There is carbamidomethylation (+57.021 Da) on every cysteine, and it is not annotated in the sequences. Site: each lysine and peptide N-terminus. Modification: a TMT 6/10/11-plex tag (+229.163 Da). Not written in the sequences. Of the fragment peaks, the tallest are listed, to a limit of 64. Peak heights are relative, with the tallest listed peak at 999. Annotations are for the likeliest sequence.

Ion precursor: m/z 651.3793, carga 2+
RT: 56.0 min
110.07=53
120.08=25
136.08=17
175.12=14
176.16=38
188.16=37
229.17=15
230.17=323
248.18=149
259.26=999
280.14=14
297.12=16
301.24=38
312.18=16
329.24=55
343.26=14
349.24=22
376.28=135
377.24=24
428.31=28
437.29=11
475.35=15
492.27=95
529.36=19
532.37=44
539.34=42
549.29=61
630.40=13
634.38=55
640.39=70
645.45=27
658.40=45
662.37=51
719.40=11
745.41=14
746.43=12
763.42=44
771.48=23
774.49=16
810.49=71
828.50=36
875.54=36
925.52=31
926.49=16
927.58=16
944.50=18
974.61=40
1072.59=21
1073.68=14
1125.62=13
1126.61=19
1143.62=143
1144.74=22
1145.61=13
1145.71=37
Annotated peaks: y1 +K at 376.28, y2 +Y at 539.34, y3 +T at 640.39, y5 +GI at 810.49, y6 +D at 925.52, b1 +F at 377.24, b2 +D at 492.27, b3 +G at 549.29, b4 +I at 662.37, b5 +T at 763.42, b6 +Y at 926.49, b5-H2O at 745.41, a1 at 349.24, a4 at 634.38, immonium F at 120.08, immonium Y at 136.08, cleaved tag at 230.17
Proposed peptide: FDGITYK
ID confidence: firm
Chemical formula: C56[13C]8H98N10[15N]2O16; Calculated mass: 1300.7433 Da; Bonds covered: 6 of 6; Protein: Adenylosuccinate synthetase (purA, P29726); Protein positions: 45-51; Taxon: Bacillus subtilis; Observed mass: 1300.744 Da; Stretches of unproven order: none
Likely co-fragmented peptide: VVTELGVK/2 at m/z 651.92, with b2 at 428.31, y2 at 475.35, b3 at 529.36, y3 at 532.37, y4 at 645.45, b4 at 658.40, b5 at 771.48, y5 at 774.49, b6 at 828.50, y6 at 875.54, b7 at 927.58, y7 at 974.61

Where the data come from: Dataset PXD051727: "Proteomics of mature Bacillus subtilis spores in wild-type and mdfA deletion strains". Origin (species): Bacillus subtilis PY79. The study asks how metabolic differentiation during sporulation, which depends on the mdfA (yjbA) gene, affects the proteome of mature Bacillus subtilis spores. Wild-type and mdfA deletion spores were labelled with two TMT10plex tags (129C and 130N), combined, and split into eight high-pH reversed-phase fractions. Sample details: strain: PY79; material: mature spores; extract: high pH reversed-phase peptide fraction; fraction: 5. Peptides were produced with trypsin as the protease. MS/MS acquired on Orbitrap Fusion.